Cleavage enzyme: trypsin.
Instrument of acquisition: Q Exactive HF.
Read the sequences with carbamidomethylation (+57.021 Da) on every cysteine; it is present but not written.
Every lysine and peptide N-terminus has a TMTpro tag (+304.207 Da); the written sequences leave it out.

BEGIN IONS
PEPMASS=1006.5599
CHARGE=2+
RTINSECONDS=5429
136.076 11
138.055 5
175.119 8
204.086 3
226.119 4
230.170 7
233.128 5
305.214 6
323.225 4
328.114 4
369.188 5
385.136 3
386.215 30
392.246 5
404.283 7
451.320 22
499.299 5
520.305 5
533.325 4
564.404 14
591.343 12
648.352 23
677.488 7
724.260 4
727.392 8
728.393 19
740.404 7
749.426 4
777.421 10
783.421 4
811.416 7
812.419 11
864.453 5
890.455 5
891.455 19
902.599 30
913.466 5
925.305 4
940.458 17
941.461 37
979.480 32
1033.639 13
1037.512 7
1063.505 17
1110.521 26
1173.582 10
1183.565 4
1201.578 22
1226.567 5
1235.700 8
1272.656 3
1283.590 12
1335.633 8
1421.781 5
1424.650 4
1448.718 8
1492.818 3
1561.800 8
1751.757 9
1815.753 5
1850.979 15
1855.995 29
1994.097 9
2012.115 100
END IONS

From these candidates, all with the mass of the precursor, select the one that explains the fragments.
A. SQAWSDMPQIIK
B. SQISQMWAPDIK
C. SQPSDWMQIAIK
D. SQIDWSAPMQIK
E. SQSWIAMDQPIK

Answer: A, SQAWSDMPQIIK.

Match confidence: 99%
Fragment assignments: 305.214 [whole tag] | 392.246 [b1] | 451.320 [y1] | 520.305 [b2] | 564.404 [y2] | 591.343 [b3] | 677.488 [y3] | 749.426 [a4] | 777.421 [b4] | 864.453 [b5] | 902.599 [y5] | 979.480 [b6] | 1033.639 [y6] | 1110.521 [b7] | 1235.700 [y8] | 1335.633 [b9] | 1421.781 [y9] | 1448.718 [b10] | 1492.818 [y10] | 1561.800 [b11] | 2012.115 [precursor]
Likely interfering peptide: VEDYEPYPDDGM(+15.99)GYGDYPMLPNR (3+, m/z 1005.11): 175.119 [y1] | 386.215 [y3] | 499.299 [y4] | 533.325 [b2] | 648.352 [b3] | 727.392 [y6] | 811.416 [b4] | 890.455 [y7] | 940.458 [b5] | 1037.512 [b6]